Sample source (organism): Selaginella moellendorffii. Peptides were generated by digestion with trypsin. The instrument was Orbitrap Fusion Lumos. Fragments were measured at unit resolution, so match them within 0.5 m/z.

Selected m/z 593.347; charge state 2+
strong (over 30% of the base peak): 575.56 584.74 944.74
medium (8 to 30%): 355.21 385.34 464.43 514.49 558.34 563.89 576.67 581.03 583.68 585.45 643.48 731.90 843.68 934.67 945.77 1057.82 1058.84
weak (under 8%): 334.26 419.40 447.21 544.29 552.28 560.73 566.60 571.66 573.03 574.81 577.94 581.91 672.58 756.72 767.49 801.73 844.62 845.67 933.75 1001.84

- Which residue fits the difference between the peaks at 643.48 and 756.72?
  The gap is 113.24, which matches leucine or isoleucine (L/I), residue mass 113.08.

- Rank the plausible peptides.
  - KITSLEEPIR [0.99]

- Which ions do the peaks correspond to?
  {"y3": 385.34, "y4": 514.49, "precursor-H2O 2+": 584.74, "y5": 643.48, "b6": 672.58, "y6": 756.72, "b7": 801.73, "y7": 843.68, "y7 isotope": 844.62, "y8": 944.74, "y8 isotope": 945.77, "y9": 1057.82, "y9 isotope": 1058.84}

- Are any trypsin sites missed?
  1 altogether: after K1.